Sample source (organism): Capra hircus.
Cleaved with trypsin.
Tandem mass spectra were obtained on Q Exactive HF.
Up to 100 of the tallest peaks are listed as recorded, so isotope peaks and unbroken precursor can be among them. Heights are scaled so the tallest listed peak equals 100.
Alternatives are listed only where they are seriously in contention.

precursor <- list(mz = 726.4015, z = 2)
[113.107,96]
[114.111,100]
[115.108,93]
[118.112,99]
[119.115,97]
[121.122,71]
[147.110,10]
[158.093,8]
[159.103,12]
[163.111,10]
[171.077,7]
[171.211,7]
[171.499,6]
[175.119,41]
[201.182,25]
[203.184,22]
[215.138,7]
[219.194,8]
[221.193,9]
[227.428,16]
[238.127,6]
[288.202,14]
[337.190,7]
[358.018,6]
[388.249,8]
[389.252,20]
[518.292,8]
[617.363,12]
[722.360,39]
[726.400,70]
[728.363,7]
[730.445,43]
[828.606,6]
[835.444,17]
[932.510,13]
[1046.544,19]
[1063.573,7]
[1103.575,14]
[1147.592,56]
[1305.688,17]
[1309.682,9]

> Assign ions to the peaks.
y1 +R (175.119); y2 +L (288.202); y3 +T (389.252); y4 +E (518.292); y5 +V (617.363); y6 +I (730.445); y8 +SD (932.510); y9 +N (1046.544); b4 (722.360); b5 +I (835.444); b7 +VE (1063.573); y1-NH3 (158.093); b8-NH3 (1147.592); p++ (726.400); internal TL (215.138); reporter ion (113.107); reporter ion (114.111); reporter ion (115.108); reporter ion (118.112); reporter ion (119.115); reporter ion (121.122)

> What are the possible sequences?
{"[iTRAQ8plex]-TNSDIVETLR": "confident"}